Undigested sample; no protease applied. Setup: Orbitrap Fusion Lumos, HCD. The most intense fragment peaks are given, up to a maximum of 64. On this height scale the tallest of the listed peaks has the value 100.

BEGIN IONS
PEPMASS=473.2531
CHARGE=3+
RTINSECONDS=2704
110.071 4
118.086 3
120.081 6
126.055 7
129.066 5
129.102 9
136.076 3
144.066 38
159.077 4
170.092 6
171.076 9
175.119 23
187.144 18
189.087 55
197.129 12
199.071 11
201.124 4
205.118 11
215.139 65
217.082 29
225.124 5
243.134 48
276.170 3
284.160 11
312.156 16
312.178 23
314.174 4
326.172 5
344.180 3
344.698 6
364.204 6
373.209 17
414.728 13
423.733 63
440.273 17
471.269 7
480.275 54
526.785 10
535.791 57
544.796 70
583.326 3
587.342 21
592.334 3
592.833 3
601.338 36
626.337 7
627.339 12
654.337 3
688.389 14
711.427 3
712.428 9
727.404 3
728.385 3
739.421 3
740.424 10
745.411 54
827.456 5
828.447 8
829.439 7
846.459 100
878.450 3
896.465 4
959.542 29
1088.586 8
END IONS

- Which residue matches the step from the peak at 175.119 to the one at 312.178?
  The spacing comes out at 137.059. That corresponds to histidine (H), residue mass 137.059.

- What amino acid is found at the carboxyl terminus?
  Arginine, written R.

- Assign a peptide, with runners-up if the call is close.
  DTIEITGTFKHR
Probability correct: 0.99

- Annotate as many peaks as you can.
  y(7) = 846.459; y(9)(2+) = 544.796; internal-TI = 215.139; y(7)(2+) = 423.733; y(9)-H2O(2+) = 535.791; a(2) = 189.087; y(8)(2+) = 480.275; y(6) = 745.411; internal-IE = 243.134; y(10)(2+) = 601.338; b(2) = 217.082; y(8) = 959.542; y(2) = 312.178; y(1) = 175.119; y(4) = 587.342; internal-TI-CO = 187.144; y(3) = 440.273; y(6)(2+) = 373.209; b(3)-H2O = 312.156; y(5) = 688.389; y(7)-H2O(2+) = 414.728; internal-TI-H2O = 197.129; b(2)-H2O = 199.071; y(7)-H2O = 828.447; y(9) = 1088.586; y(8)-H2O(2+) = 471.269; y(7)-NH3 = 829.439; y(5)(2+) = 344.698; y(6)-H2O(2+) = 364.204; imm. F = 120.081; internal-IE-H2O = 225.124; internal-TIE-H2O = 326.172; internal-TG = 159.077; imm. H = 110.071; internal-TIE = 344.180; y(10)-H2O(2+) 13C = 592.833; y(6)-H2O = 727.404; y(6)-NH3 = 728.385; y(10)-H2O(2+) = 592.334; internal-FK = 276.170

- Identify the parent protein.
  Long-chain fatty acid transport protein 2 (SLC27A2, O14975), residues 563 to 574.

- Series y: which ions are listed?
  y1, y2, y3, y4, y5, y6, y7, y8, y9 and y10.

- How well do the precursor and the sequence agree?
  Using the theoretical m/z of 473.2527, one obtains an error of +0.9 ppm.